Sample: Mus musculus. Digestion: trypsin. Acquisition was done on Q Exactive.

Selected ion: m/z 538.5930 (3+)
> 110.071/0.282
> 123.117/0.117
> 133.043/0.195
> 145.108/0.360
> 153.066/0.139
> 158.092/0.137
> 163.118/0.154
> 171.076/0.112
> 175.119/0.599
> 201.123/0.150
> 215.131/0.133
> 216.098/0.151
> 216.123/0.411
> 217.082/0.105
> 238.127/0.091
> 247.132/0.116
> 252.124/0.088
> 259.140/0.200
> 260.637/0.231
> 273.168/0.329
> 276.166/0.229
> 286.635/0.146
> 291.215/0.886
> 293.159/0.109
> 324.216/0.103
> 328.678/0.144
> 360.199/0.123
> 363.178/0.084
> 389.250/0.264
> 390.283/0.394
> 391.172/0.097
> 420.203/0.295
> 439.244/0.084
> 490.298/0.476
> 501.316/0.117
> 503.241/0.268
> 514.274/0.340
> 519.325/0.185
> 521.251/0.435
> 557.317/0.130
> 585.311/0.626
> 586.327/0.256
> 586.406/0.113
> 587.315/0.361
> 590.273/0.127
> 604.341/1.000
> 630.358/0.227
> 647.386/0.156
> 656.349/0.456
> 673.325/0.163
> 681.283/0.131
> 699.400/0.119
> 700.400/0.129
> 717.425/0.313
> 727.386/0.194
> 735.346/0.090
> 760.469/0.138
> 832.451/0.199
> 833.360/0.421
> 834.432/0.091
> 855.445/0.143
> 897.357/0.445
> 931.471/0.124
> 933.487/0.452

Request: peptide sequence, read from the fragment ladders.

In neutral form, the 3+ precursor at m/z 538.5930 has a mass of 1612.757 Da.

y series (read from the C-terminus; start 19.018, water plus a proton):
y1 175.119: +156.101 = R
y2 276.166: +101.047 = T
y3 389.250: +113.084 = L/I
y4 490.298: +101.048 = T
y5 604.341: +114.043 = N
y6 717.425: +113.084 = L/I
y7 832.451: +115.026 = D
What is left from the last y ion to MH+: 781.31 = unidentified residues

The b series goes from the N-terminus, and its starting value is a proton (1.007):
b1 273.168: +272.161 = Q with the terminal +144.10
b2 420.203: +147.035 = M(+15.99)
b3 521.251: +101.048 = T
b4 681.283: +160.032 = C(+57.02)
b6 897.357: +216.074 = a mass that would fit D + T, or E + S

Given the precursor mass, the b ion at 681.283 and the y ion at 832.451 break bonds that are 101.04 apart: T

The assignment is (itraq4)-QM(ox)TC(cam)TDINTLTR, and calculation gives its mass as 1612.767 Da. The masses do not tell L from I, so that choice is not read from the ladders.

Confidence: 99%
Peak identities: 133.043: Imm-C(cam), 145.108: whole tag, 158.092: y(1)-17, 175.119: y(1), 216.098: internal NT, 217.082: internal TD, 259.140: y(2)-17, 273.168: b(1), 276.166: y(2), 389.250: y(3), 420.203: b(2), 490.298: y(4), 503.241: b(3)-18, 521.251: b(3), 586.327: y(5)-18, 587.315: y(5)-17, 604.341: y(5), 681.283: b(4), 700.400: y(6)-17, 717.425: y(6), 832.451: y(7), 833.360: b(6)-64, 897.357: b(6)